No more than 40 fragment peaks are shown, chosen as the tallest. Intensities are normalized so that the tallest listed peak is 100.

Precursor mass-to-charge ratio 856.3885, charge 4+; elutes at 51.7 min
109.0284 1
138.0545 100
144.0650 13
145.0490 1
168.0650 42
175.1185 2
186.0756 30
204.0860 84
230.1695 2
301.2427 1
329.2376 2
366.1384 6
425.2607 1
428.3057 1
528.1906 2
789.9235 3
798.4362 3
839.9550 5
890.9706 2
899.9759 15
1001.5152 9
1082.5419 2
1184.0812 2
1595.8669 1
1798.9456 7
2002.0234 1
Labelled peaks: 138.0545 (HexNAc fragment oxonium), 204.0860 (HexNAc oxonium), 168.0650 (HexNAc-2H2O oxonium), 186.0756 (HexNAc-H2O oxonium), 899.9759 (Y1++), 144.0650 (HexNAc fragment oxonium), 1001.5152 (Y2++), 1798.9456 (Y1), 366.1384 (HexHexNAc oxonium), 798.4362 (Y0++), 329.2376 (b1), 1082.5419 (Y3++), 175.1185 (y1), 230.1695 (whole tag), 528.1906 (Hex2HexNAc oxonium), 425.2607 (y3), 1595.8669 (Y0), 2002.0234 (Y2), 428.3057 (b2), 301.2427 (a1)
Top candidate: (tmt)-VVN(HexNAc5Hex5)STTGPGEHLR isolated at M+1 (90%)
Modified residues: a TMT 6/10/11-plex tag on the N-terminus and an N-glycan of composition HexNAc5Hex5 on N3 | Formula: C135[13C]4H230N25[15N]O72 | Theoretical neutral mass: 3420.5240 Da | Protein match: Thrombospondin-1 (Thbs1, P35441) | Taxon: Mus musculus | Order not shown by the fragments: N3-E10, H11-L12

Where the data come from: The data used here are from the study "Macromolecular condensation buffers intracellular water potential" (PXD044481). The biological source of the sample is Mus musculus. Lysis in urea, Lys-C/trypsin digestion, TMT10plex labelling, pooled, basic pH reverse-phase fractionation into 18 fractions, nanoLC-MS/MS on Q Exactive Plus, data-dependent acquisition. Conditions of this sample: material: primary lung fibroblasts; tmt channels: control, hypoosmotic, hyperosmotic, low temperature, high temperature (duplicates) mixed in one run. Proteins were digested with trypsin. Precursors were fragmented using HCD.